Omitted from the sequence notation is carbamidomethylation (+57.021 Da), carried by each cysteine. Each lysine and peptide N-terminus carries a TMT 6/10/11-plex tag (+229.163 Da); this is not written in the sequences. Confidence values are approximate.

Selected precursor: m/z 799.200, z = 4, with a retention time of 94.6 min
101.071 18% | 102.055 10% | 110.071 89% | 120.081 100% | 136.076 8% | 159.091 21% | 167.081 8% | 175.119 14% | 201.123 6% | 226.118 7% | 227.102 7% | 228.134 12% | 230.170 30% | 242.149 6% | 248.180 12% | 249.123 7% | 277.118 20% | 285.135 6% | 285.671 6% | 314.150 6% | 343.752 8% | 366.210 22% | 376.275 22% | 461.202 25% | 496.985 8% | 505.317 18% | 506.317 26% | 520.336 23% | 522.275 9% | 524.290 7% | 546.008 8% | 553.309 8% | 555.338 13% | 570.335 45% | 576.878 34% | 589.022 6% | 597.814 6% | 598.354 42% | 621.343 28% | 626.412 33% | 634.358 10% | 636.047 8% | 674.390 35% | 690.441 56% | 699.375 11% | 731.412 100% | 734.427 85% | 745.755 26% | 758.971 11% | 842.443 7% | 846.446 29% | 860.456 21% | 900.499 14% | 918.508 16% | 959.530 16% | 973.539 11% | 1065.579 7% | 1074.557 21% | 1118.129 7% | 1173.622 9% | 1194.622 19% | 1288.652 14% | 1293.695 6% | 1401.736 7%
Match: VKPQQLVQHFEIDVDIFEPQGIR
P(correct): 0.99
Other possibilities: none close
Mods: only the fixed ones | Molecular formula: C141[13C]8H235N35[15N]2O40 | Calculated monoisotopic mass: 3192.7701 Da | Bonds covered: 16 of 22
Identified fragments: Q immonium 101.071 | E immonium 102.055 | H immonium 110.071 | F immonium 120.081 | y1 175.119 | int PQ 226.118 | int EP 227.102 | int VQ 228.134 | whole tag 230.170 | int QL 242.149 | int FE-28 249.123 | int FE 277.118 | int HF 285.135 | y5^2 285.671 | b2^2 343.752 | b9^3 506.317 | b5^2 520.336 | y5-17 553.309 | b10^3 555.338 | y5 570.335 | b6^2 576.878 | b11^3 598.354 | b7^2 626.412 | b12^3 636.047 | b13^3 674.390 | b8^2 690.441 | y6 699.375 | b15^3 745.755 | b9^2 758.971 | y7 846.446 | y8 959.530 | y9 1074.557 | b15^2 1118.129 | y10 1173.622 | y11 1288.652 | y12 1401.736
Likely interfering peptide: EYVLPSFEVQLEPEEK, charge 3, m/z 798.77; its peaks: y1 376.275 | y2 505.317 | b2 522.275 | b3 621.343 | y3 634.358 | y4 731.412 | b4 734.427 | y5 860.456 | b6 918.508 | y6 973.539 | b7 1065.579 | b8 1194.622 | b9 1293.695

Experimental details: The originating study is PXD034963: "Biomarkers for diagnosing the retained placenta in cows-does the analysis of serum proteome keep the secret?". Species sampled: Bos taurus. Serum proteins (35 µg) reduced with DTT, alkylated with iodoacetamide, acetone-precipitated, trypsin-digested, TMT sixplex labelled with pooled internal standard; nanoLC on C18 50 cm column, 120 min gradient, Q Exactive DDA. Sample conditions: material: serum; time: 12-24 h after calving; mixed groups: retained placenta and physiologic puerperium samples plus pooled internal standard. Protein digestion was performed with trypsin. Analysis was carried out on Q Exactive.